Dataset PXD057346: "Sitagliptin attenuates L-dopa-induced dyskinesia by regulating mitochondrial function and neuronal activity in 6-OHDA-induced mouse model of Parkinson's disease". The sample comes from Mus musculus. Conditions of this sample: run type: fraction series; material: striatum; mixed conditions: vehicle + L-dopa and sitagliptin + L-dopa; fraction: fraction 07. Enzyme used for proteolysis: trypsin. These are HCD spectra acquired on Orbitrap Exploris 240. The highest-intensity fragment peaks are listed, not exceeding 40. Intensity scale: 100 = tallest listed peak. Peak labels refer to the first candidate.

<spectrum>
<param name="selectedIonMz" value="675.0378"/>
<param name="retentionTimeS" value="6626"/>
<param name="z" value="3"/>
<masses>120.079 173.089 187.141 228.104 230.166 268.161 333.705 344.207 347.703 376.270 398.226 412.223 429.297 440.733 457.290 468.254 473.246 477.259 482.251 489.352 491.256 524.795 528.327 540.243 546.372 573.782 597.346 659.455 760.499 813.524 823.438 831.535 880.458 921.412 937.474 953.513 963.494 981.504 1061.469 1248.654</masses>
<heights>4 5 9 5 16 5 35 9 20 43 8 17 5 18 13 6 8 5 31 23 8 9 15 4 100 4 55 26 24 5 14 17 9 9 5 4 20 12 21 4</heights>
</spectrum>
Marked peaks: [(376.270, "y1"), (489.352, "y2")]
ID: [+229.1629]-LPEPEALDLPDDLK[+229.1629] - weak
Precursor neutral mass: 2022.092 Da